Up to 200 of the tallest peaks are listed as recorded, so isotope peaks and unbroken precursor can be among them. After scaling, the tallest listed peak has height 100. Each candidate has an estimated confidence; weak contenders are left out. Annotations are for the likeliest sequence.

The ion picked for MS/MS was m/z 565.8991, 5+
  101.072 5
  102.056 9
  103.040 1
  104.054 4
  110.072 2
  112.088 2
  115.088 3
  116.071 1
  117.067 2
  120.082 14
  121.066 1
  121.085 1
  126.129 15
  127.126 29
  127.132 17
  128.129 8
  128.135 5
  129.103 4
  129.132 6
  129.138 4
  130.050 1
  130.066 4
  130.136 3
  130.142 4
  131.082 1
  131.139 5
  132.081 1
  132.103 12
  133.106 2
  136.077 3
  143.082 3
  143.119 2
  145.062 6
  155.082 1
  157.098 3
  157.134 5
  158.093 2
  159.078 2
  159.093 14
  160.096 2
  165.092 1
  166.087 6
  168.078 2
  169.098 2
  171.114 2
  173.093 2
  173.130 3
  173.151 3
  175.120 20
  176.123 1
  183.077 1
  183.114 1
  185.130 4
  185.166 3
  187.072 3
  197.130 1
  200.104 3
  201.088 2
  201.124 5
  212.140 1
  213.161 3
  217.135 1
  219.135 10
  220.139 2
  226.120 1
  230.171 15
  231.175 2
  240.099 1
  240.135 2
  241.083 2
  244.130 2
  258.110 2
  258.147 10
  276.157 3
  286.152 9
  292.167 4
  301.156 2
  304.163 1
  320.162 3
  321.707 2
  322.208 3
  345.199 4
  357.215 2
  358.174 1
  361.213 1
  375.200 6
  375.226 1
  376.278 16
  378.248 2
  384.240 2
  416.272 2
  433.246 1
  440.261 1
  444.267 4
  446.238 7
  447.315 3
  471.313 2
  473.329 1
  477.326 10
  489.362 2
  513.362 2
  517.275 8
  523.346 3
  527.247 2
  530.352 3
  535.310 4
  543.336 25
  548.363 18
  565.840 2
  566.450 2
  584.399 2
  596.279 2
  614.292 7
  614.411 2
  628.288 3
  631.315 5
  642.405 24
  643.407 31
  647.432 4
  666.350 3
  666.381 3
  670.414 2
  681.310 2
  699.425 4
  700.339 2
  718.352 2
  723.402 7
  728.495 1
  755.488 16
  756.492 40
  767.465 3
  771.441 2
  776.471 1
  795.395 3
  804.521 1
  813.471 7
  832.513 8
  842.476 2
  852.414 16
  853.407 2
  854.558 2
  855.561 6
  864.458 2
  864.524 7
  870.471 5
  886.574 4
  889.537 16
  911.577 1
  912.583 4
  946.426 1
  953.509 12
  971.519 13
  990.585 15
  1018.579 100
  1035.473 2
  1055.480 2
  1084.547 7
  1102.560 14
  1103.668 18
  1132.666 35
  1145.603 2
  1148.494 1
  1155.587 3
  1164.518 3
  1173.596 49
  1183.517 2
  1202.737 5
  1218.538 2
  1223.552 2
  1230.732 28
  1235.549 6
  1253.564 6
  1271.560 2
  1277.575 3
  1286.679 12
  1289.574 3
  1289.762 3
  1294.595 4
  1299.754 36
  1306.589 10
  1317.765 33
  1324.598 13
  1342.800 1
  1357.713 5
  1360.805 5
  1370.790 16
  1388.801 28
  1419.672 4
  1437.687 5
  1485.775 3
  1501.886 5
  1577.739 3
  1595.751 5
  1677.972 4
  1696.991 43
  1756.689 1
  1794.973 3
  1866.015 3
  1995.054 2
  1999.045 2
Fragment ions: 102.06 [immonium E]; 104.05 [immonium M]; 112.09 [immonium R-NH3]; 126.13 [reporter]; 127.13 [reporter]; 127.13 [reporter]; 128.13 [reporter]; 128.14 [reporter]; 129.13 [reporter]; 129.14 [reporter]; 130.14 [reporter]; 130.14 [reporter]; 131.14 [reporter]; 158.09 [y1-NH3]; 175.12 [y1]; 176.12 [y1 iso1]; 230.17 [intact tag]; 231.18 [intact tag iso1]; 240.14 [int(VSA-H2O)]; 258.15 [int(VSA)]; 286.15 [y2-H2O]; 304.16 [y2]; 358.17 [y3-NH3]; 361.21 [b1]; 375.20 [y3]; 446.24 [y4]; 517.28 [y5]; 614.29 [y6-NH3]; 631.32 [y6]; 700.34 [y7-H2O]; 718.35 [y7]; 804.52 [a3]; 813.47 [b12-H2O++]; 832.51 [b3]; 889.54 [b4]; 990.59 [a5]; 1018.58 [b5]; 1202.74 [a7]; 1230.73 [b7]; 1289.76 [a8]; 1299.75 [b8-H2O]; 1317.77 [b8]; 1360.81 [a9]; 1370.79 [b9-H2O]; 1388.80 [b9]; 1437.69 [y14]; 1501.89 [b10]; 1794.97 [b13]; 1866.02 [b14]; 1995.05 [b15]
Best match: [+229.1629]-MNK[+229.1629]GELVSAIAAEAELSNAAAER and a sodium ion in place of a proton (+21.982 Da), position not fixed by the fragments, 0.90
Measured neutral mass: 2824.459 Da

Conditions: Sample: Cupriavidus necator H16. Experimental condition: strain: H16; material: cells. The enzyme used for digestion was trypsin. What were the spectra measured on? Q Exactive. Multiply charged fragments may be listed at their singly charged m/z, since the data were charge-deconvoluted.